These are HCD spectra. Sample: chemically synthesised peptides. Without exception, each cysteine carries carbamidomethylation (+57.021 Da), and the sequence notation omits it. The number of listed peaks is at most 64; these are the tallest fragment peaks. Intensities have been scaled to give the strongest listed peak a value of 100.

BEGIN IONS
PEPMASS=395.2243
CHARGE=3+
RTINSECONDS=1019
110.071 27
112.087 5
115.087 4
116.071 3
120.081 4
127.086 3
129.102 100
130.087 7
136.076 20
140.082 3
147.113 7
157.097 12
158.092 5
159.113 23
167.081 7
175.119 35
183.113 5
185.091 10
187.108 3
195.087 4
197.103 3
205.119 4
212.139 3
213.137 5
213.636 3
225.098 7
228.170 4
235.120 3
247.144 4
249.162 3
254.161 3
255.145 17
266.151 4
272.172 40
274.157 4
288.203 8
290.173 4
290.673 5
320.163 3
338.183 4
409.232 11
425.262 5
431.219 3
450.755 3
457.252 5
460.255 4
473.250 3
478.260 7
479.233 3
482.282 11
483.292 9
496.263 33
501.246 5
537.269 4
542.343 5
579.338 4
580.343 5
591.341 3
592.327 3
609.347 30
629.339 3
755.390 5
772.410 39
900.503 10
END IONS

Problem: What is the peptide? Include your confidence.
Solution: PSVKYLSHPR
How sure: 99%

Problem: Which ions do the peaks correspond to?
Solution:
175.119 → y1+
272.172 → y2+
409.232 → y3+
205.119 → y3++
496.263 → y4+
609.347 → y5+
772.410 → y6+
900.503 → y7+
450.755 → y7++
185.091 → b2+
158.092 → y1-NH3+
254.161 → y2-H2O+
255.145 → y2-NH3+
479.233 → y4-NH3+
591.341 → y5-H2O+
755.390 → y6-NH3+
167.081 → b2-H2O+
266.151 → b3-H2O+
157.097 → a2+
159.113 → int SV-CO
187.108 → int SV
197.103 → int SH-CO
225.098 → int SH
228.170 → int VK
235.120 → int HP
338.183 → int LSH
501.246 → int YLSH
110.071 → imm(H)
112.087 → imm(R-NH3)
136.076 → imm(Y)

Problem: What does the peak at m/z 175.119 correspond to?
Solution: At m/z 175.119: y1+, corresponding to the last residue (R), charge 1+.

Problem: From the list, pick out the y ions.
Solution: y1, y2, y3, y4, y5, y6 and y7.

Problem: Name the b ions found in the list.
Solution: b2.